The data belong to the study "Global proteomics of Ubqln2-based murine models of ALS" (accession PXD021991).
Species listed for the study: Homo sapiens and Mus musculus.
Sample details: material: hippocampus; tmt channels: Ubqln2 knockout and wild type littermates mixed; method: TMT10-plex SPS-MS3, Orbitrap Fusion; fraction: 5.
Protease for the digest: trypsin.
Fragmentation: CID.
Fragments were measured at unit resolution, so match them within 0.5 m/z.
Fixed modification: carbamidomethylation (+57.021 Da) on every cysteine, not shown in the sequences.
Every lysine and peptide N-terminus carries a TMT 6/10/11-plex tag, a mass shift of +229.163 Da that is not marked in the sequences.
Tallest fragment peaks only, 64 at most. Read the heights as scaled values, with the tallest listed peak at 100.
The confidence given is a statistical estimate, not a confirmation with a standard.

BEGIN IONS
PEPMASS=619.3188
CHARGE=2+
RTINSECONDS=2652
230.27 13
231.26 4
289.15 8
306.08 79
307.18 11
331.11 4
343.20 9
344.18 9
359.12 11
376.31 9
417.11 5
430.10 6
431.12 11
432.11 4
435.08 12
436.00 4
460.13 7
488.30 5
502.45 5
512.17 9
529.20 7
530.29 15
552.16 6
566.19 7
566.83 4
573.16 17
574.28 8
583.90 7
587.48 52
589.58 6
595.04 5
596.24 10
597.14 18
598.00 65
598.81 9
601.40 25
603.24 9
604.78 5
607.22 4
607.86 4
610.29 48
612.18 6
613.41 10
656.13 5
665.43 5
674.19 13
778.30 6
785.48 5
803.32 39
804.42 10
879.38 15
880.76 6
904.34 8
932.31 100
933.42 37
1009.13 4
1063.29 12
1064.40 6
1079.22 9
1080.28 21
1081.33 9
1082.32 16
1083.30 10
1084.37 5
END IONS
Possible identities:
1. ETLTEEMR, 99%
Elemental formula: C48[13C]4H89N12[15N]O19S
Precursor error: +0.6 ppm
Matched intensity: 50%
Cleavages seen: 7 of 7
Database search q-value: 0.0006
Precursor neutral mass: 1236.623 Da
Fragment annotation: 289.15 y2-NH3+, 306.08 y2+, 331.11 a1+, 359.12 b1+, 417.11 y3-H2O+, 435.08 y3+, 436.00 y3+ 13C, 460.13 b2+, 573.16 b3+, 574.28 b3+ 13C, 610.29 precursor-H2O++, 656.13 b4-H2O+, 674.19 b4+, 778.30 y6+, 785.48 b5-H2O+, 803.32 b5+, 804.42 b5+ 13C, 879.38 y7+, 904.34 a6+, 932.31 b6+, 933.42 b6+ 13C, 1063.29 b7+, 1064.40 b7+ 13C